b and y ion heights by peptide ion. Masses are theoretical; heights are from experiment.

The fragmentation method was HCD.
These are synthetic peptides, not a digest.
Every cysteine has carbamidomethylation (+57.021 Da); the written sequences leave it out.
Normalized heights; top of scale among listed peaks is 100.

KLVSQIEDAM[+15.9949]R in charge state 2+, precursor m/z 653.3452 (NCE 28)
> 175.12 / 12 (y1)
> 242.19 / 37 (b2)
> 322.15 / 2 (y2)
> 341.25 / 55 (b3)
> 393.19 / 44 (y3)
> 428.29 / 10 (b4)
> 439.71 / 3 (y7^2+)
> 483.22 / 4 (y8^2+)
> 508.22 / 13 (y4)
> 532.76 / 3 (y9^2+)
> 556.35 / 14 (b5)
> 589.30 / 4 (y10^2+)
> 637.26 / 40 (y5)
> 669.43 / 16 (b6)
> 750.35 / 40 (y6)
> 798.47 / 6 (b7)
> 878.40 / 24 (y7)
> 913.50 / 26 (b8)
> 965.44 / 100 (y8)
> 984.54 / 4 (b9)
> 1064.50 / 88 (y9)
> 1131.57 / 3 (b10)
> 1177.59 / 28 (y10)

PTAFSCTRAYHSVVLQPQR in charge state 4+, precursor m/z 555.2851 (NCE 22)
> 175.12 / 12 (y1)
> 199.11 / 28 (b2)
> 370.72 / 16 (y6^2+)
> 400.23 / 77 (y3)
> 460.54 / 50 (b12^3+)
> 461.22 / 15 (b8^2+)
> 493.57 / 86 (b13^3+)
> 526.59 / 100 (b14^3+)
> 528.29 / 64 (y4)
> 564.28 / 37 (b15^3+)
> 606.97 / 32 (b16^3+)
> 641.37 / 49 (y5)
> 646.80 / 32 (b11^2+)
> 674.01 / 81 (y17^3+)
> 707.69 / 92 (y18^3+)
> 739.85 / 36 (b13^2+)
> 789.38 / 29 (b14^2+)

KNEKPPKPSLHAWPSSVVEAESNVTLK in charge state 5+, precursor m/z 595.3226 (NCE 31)
> 147.11 / 3 (y1)
> 260.20 / 2 (y2)
> 299.17 / 1 (b5^2+)
> 361.24 / 5 (y3)
> 372.19 / 1 (b3)
> 411.75 / 1 (b7^2+)
> 431.24 / 1 (y8^2+)
> 443.25 / 1 (b12^3+)
> 460.31 / 1 (y4)
> 500.28 / 3 (b4)
> 505.28 / 3 (b13^3+)
> 537.63 / 2 (b14^3+)
> 566.64 / 2 (b15^3+)
> 574.36 / 1 (y5)
> 594.83 / 100 (y11^2+)
> 628.68 / 3 (b17^3+)
> 628.86 / 1 (b11^2+)
> 656.35 / 1 (y18^3+)
> 661.39 / 11 (y6)
> 661.70 / 2 (b18^3+)
> 664.38 / 2 (b12^2+)
> 704.71 / 1 (b19^3+)
> 757.42 / 9 (b13^2+)
> 790.43 / 7 (y7)
> 861.47 / 7 (y8)
> 892.98 / 4 (b16^2+)
> 942.51 / 6 (b17^2+)
> 990.51 / 5 (y9)
> 992.04 / 1 (b18^2+)